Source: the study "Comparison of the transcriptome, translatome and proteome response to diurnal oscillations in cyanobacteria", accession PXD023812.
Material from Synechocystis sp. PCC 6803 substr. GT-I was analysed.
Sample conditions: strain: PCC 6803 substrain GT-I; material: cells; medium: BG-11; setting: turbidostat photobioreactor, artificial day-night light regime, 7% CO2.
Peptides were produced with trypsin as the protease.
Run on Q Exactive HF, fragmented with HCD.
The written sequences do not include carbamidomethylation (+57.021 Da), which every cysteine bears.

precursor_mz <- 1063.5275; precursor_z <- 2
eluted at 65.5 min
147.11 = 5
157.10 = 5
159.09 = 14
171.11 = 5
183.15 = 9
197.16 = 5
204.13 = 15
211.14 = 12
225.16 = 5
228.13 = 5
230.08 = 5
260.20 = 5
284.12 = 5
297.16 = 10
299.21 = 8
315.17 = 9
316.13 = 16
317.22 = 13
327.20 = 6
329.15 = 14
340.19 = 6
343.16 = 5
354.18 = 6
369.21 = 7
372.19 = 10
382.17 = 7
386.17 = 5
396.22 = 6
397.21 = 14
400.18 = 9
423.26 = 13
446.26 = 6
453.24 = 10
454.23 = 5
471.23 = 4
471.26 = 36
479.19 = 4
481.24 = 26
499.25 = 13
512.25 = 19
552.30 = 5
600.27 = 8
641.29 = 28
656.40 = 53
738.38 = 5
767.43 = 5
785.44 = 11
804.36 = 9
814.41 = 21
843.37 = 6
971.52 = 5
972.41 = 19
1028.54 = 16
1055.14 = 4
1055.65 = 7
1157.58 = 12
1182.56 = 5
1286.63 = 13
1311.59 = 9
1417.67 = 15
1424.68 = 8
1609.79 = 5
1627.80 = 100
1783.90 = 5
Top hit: GN(+0.98)GIGVPLMEEGWEPLEIGK
ID confidence: 0.95
Modifications: deamidation on N2
Error: +0.1 ppm
Matched intensity: 68%
Backbone bonds with an ion: 15 of 19
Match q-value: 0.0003
Protein: 1-deoxy-D-xylulose-5-phosphate synthase (dxs, P73067)
Position in protein: 479-498
Protein's organism: Synechocystis sp.
Neutral mass: 2125.040 Da
Stretches of unproven order: G1-G3, P7-L8, P15-L16
Peak assignments: y(1) (147.11); y(2) (204.13); y(3) (317.22); y(4) (446.26); y(6) (656.40); y(7) (785.44); y(8) (971.52); y(9) (1028.54); y(10) (1157.58); y(11) (1286.63); y(12) (1417.67); y(14) (1627.80); y(14)^2+ (814.41); y(16) (1783.90); b(3) (230.08); b(4) (343.16); b(5) (400.18); b(6) (499.25); y(3)-H2O (299.21); y(7)-H2O (767.43); y(14)-H2O (1609.79); b(5)-H2O (382.17); b(6)-H2O (481.24); a(4) (315.17); a(5) (372.19); a(6) (471.26); internal-GV (157.10); internal-GI (171.11); internal-PL-CO (183.15); internal-PL (211.14); internal-GIG (228.13); internal-WE (316.13); internal-GIGV (327.20); internal-EPL (340.19); internal-PLME (471.23); internal-PLMEE (600.27); imm. W (159.09)